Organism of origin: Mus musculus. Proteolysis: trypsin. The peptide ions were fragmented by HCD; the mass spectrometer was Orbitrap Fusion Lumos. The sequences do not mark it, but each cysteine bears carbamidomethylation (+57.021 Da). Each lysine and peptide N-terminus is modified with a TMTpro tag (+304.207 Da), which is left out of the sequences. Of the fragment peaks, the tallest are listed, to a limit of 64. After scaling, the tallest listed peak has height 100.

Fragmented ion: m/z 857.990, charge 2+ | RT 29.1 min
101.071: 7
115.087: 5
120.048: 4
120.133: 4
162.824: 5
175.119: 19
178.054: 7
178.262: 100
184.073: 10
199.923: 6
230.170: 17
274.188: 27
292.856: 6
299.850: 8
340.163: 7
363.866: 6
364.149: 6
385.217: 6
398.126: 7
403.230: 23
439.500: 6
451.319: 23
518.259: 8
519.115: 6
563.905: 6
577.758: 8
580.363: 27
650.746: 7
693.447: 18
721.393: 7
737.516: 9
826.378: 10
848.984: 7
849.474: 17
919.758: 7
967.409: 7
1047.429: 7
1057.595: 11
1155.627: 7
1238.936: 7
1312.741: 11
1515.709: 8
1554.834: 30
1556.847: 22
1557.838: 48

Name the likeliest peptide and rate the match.
KMVTEDEVR [99%]

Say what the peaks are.
274.188 (y2); 403.230 (y3); 175.119 (y1); 849.474 (parent-NH3++); 1312.741 (b6); 737.516 (b1); 518.259 (y4); 848.984 (parent-H2O++); 721.393 (b7++); 385.217 (y3-H2O)

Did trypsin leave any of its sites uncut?
1, C-terminal to K1.